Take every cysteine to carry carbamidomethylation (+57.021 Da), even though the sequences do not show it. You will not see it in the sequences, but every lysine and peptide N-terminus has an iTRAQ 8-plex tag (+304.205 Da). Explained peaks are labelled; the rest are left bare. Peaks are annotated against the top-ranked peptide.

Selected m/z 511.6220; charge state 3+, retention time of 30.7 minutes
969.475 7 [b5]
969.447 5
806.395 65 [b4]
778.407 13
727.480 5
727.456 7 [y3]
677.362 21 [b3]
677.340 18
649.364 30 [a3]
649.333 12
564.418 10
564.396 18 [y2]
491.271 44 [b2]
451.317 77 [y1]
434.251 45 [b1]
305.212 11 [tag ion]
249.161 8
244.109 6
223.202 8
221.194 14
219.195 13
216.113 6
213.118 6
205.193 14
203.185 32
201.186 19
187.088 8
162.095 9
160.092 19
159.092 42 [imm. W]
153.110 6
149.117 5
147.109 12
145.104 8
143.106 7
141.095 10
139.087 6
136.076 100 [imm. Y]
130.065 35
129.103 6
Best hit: EGWEYLK
P(correct): 99%
Other possibilities: none in contention
Modified residues: only the fixed ones; Theoretical neutral mass: 1531.8496 Da; Precursor error: -3.5 ppm; Explained intensity: 59%; Species: Mus musculus

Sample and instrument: The sample comes from Mus musculus. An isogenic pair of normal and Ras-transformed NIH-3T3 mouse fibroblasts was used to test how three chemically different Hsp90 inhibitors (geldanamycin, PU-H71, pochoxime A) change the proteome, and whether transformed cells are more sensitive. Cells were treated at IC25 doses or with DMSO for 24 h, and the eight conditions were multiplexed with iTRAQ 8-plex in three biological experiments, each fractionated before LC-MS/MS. Sample conditions: material: cultured fibroblast cells; time: 24 h treatment; medium: DMEM with 10% fetal bovine serum; mixed in run: normal NIH-3T3 and Ras-transformed NIH-3T3 cells treated with vehicle (DMSO), geldanamycin, PU-H71 or pochoxime A. The proteins were cleaved with trypsin. Mass spectrometer: TripleTOF 5600.